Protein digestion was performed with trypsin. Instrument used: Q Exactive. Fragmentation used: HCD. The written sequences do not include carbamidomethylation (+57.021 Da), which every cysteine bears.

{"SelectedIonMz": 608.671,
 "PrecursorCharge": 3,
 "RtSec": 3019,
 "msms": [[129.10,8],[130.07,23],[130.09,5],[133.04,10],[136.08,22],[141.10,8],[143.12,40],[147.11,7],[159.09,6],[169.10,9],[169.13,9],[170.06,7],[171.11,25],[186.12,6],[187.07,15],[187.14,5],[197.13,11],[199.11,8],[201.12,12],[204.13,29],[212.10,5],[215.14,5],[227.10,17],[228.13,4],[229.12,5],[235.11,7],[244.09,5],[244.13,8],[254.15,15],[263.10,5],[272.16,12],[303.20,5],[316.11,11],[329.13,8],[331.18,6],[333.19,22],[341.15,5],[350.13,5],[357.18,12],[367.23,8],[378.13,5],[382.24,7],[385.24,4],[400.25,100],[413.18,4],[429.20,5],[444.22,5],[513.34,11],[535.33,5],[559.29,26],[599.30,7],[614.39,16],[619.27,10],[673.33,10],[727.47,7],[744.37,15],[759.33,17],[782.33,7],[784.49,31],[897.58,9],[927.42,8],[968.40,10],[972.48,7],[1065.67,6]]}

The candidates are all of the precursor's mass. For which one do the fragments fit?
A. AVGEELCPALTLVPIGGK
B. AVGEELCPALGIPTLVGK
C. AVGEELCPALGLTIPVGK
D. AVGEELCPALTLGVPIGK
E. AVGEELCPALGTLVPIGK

C fits best. How many b and y ions match? 11 for A, 14 for B, 16 for C, 12 for D and 13 for E.

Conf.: near certain, 99%
Peaks accounted for: 147.11 [y_1 +K], 204.13 [y_2 +G], 303.20 [y_3 +V], 400.25 [y_4 +P], 513.34 [y_5 +I], 614.39 [y_6 +T], 727.47 [y_7 +L], 784.49 [y_8 +G], 897.58 [y_9 +L], 1065.67 [y_11 +PA], 171.11 [b_2 +AV], 228.13 [b_3 +G], 357.18 [b_4 +E], 599.30 [b_6 +EL], 759.33 [b_7 +C], 927.42 [b_9 +PA], 129.10 [y_1-H2O], 130.09 [y_1-NH3], 186.12 [y_2-H2O], 382.24 [y_4-H2O], 143.12 [a_2], 141.10 [PA-CO internal], 169.10 [PA internal], 169.13 [PV-CO internal], 187.07 [GE internal], 187.14 [LT-CO internal], 197.13 [PV internal], 215.14 [LT internal], 254.15 [PVG internal], 272.16 [GLT internal], 316.11 [GEE internal], 329.13 [CPA internal], 367.23 [IPVG internal], 385.24 [LGLT internal], 429.20 [GEEL internal], 133.04 [imm(C(cam))]
Further peaks fit a co-eluting peptide: LGADFDYADLANPEWK (3+, m/z 608.95): 333.19 [y_2], 559.29 [y_4], 619.27 [b_6], 673.33 [y_5], 744.37 [y_6], 782.33 [b_7], 968.40 [b_9], 972.48 [y_8]